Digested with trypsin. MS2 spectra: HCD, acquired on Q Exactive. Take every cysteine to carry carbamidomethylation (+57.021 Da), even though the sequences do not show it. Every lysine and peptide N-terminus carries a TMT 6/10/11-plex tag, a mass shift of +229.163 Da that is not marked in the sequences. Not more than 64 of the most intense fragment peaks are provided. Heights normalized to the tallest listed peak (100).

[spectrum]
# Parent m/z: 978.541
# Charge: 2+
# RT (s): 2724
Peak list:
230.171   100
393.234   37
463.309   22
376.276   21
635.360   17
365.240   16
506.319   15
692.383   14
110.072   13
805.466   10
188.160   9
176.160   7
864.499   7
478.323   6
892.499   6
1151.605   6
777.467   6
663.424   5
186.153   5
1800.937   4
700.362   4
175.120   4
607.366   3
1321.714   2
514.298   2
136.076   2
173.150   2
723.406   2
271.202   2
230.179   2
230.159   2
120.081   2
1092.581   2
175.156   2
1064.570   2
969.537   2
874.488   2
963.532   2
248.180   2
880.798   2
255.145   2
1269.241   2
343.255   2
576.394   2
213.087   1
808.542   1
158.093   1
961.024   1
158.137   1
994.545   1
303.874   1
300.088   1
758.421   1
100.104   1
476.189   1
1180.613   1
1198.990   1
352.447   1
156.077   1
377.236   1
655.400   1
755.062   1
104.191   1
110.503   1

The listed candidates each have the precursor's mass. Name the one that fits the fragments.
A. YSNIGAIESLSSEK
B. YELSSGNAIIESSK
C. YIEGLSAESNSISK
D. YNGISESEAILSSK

YIEGLSAESNSISK (C).

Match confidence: almost certain, 99%
Peak annotations: 136.076: immonium Y; 230.171: whole tag; 365.240: a_1; 376.276: y_1; 393.234: b_1; 463.309: y_2; 478.323: a_2; 506.319: b_2; 576.394: y_3; 607.366: a_3; 635.360: b_3; 663.424: y_4; 692.383: b_4; 777.467: y_5; 805.466: b_5; 864.499: y_6; 874.488: b_6-H2O; 892.499: b_6; 963.532: b_7; 969.537: parent-H2O++; 1064.570: y_8; 1092.581: b_8; 1151.605: y_9; 1321.714: y_11